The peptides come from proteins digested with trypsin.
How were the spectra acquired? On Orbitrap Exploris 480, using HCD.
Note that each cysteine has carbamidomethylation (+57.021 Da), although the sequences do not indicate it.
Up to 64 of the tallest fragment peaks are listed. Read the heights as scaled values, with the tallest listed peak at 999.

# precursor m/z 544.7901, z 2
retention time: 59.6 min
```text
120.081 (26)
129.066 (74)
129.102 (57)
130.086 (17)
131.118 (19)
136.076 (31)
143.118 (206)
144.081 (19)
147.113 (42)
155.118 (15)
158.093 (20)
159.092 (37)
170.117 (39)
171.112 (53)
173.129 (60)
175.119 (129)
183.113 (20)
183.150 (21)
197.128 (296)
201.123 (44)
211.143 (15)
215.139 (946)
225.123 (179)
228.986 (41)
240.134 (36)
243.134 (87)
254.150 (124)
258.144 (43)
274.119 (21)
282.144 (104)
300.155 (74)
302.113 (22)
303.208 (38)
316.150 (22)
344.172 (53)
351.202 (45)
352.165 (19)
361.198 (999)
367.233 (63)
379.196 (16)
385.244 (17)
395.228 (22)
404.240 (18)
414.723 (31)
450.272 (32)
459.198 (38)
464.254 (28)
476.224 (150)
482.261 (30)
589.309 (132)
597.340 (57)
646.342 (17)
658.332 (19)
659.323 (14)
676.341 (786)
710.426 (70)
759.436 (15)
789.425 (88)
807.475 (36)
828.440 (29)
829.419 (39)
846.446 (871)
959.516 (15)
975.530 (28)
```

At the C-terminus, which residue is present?
R = arginine.

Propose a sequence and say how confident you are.
EIGLSIDWR
Confidence: 99%
Alternatives: none found

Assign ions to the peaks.
143.12,internal IG-CO
158.09,y1-NH3
159.09,W immonium
171.11,internal IG
173.13,internal LS-CO
175.12,y1
183.11,internal LS-H2O
201.12,internal LS
215.14,a2
225.12,b2-H2O
240.13,internal GLS-H2O
243.13,b2
258.14,internal GLS
274.12,internal DW-CO
282.14,b3-H2O
300.16,b3
302.11,internal DW
316.15,internal SID
344.17,y2-NH3
361.20,y2
395.23,b4-H2O
414.72,y7-H2O(2+)
459.20,y3-NH3
476.22,y3
482.26,b5-H2O
589.31,y4
658.33,y5-H2O
676.34,y5
789.43,y6
828.44,y7-H2O
829.42,y7-NH3
846.45,y7